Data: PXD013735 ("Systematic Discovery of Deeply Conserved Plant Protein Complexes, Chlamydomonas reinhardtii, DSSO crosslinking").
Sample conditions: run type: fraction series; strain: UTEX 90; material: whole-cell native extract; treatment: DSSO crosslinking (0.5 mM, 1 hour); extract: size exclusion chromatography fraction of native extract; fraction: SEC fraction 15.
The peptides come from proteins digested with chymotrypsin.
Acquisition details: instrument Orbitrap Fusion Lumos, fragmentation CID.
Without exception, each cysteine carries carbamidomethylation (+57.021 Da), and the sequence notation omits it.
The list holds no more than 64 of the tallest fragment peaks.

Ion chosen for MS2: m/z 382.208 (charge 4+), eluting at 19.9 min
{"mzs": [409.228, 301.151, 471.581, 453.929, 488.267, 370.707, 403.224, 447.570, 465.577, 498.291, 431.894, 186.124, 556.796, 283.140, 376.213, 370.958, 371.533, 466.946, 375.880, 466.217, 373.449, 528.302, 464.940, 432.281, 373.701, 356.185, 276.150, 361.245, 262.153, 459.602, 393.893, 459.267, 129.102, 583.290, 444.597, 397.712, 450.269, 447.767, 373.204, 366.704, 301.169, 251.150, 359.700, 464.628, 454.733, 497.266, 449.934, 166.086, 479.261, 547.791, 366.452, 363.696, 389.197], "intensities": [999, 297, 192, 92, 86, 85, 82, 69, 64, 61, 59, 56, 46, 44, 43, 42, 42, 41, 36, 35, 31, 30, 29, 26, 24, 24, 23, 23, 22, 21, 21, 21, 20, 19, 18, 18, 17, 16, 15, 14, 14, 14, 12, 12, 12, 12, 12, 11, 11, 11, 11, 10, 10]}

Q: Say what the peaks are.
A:
b2 186.124
IH internal 251.150
b5(2+) 276.150
b3-H2O 283.140
b3 301.151
y5-NH3(2+) 301.169
y3 361.245
y6(2+) 366.704
y9(3+) 371.533
b10(3+) 389.197
b7(2+) 397.712
y10(3+) 409.228
b11(3+) 431.894
y4 432.281
y11(3+) 447.570
b8(2+) 454.733
b12(3+) 465.577
y8-H2O(2+) 479.261
y8(2+) 488.267
y9-H2O(2+) 547.791
y9(2+) 556.796
b10(2+) 583.290

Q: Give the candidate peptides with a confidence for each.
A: GKDIHDKNWAKTL
Estimated confidence: firm, 99%
Other possibilities: -